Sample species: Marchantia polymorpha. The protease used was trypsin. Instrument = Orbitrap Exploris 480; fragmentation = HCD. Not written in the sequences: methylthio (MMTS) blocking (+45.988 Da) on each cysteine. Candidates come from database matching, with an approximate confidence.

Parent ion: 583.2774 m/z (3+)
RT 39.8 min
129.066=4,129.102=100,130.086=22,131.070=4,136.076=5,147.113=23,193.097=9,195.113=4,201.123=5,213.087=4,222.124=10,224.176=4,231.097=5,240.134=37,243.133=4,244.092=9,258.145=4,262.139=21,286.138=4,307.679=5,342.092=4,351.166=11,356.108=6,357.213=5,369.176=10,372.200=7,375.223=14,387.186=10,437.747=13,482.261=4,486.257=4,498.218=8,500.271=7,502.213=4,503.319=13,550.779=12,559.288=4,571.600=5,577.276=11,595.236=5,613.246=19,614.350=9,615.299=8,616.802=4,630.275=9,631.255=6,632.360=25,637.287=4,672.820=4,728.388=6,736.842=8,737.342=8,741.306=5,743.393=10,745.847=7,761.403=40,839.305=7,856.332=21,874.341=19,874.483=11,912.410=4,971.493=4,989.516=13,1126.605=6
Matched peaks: 147.113 = y1, 262.139 = y2, 375.223 = y3, 503.319 = y4, 632.360 = y5, 761.403 = y6, 874.483 = y7, 437.747 = y7 2+, 989.516 = y8, 559.288 = y9 2+, 616.802 = y10 2+, 745.847 = y12 2+, 258.145 = b2, 387.186 = b3, 631.255 = b5, 874.341 = b7, 129.102 = y1-H2O, 130.086 = y1-NH3, 357.213 = y3-H2O, 614.350 = y5-H2O, 307.679 = y5-H2O 2+, 743.393 = y6-H2O, 372.200 = y6-H2O 2+, 486.257 = y8-H2O 2+, 550.779 = y9-NH3 2+, 736.842 = y12-H2O 2+, 240.134 = b2-H2O, 369.176 = b3-H2O, 498.218 = b4-H2O, 613.246 = b5-H2O, 741.306 = b6-H2O, 856.332 = b7-H2O, 577.276 = parent-H2O 3+, 243.133 = int. LE, 244.092 = int. DQ, 500.271 = int. LEEK, 502.213 = int. KEED, 737.342 = y12-H2O 2+ M+1
Sequence: EKEEDQDLEEKLDK
Probability: 0.99
Elemental formula: C72H118N18O32
Precursor mass error: -3.2 ppm
Intensity explained: 79%
Bonds covered: 12 of 13
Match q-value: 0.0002
Taxon: Marchantia polymorpha
Precursor neutral mass: 1746.810 Da